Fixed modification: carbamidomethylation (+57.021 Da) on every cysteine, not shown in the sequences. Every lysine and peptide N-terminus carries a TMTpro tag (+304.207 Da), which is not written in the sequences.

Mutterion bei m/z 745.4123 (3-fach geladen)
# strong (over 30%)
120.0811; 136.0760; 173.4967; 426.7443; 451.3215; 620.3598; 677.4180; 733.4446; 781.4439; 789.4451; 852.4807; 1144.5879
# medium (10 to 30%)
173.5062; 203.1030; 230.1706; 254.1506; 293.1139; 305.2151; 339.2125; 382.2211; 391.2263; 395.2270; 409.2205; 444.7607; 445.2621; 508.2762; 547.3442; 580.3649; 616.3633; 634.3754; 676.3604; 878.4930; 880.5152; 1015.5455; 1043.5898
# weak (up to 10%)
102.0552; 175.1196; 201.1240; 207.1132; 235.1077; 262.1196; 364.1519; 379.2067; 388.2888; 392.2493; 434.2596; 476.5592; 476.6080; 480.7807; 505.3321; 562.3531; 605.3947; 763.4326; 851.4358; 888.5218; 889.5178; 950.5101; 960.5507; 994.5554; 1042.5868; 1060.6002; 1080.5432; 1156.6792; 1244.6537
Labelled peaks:
* 451.3215 = y1 +K
* 580.3649 = y2 +E
* 677.4180 = y3 +P
* 339.2125 = y3^2+
* 878.4930 = y5 +SN
* 434.2596 = b1 +E
* 547.3442 = b2 +I
* 634.3754 = b3 +S
* 781.4439 = b4 +F
* 852.4807 = b5 +A
* 1015.5455 = b6 +Y
* 1144.5879 = b7 +E
* 562.3531 = y2-H2O
* 616.3633 = b3-H2O
* 763.4326 = b4-H2O
* 201.1240 = IS internal
* 207.1132 = SF-CO internal
* 235.1077 = SF internal
* 293.1139 = YE internal
* 364.1519 = AYE internal
* 102.0552 = immonium E
* 120.0811 = immonium F
* 136.0760 = immonium Y
* 305.2151 = cleaved tag
Rank 1: EISFAYEVLSNPEK
Confidence: 0.99
Molecular formula: C90[13C]14H162N18[15N]4O31 | Calculated monoisotopic mass: 2233.2127 Da | Precursor error: +1.0 ppm | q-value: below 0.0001 | From protein: DnaJ homolog subfamily A member 2 (Dnaja2, Q9QYJ0) | Precursor neutral mass: 2233.215 Da

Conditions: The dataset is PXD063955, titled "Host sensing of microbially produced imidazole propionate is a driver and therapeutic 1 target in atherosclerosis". The sample derives from Mus musculus. Digestion of the proteins employed trypsin. Which instrument and fragmentation? Orbitrap Fusion and HCD.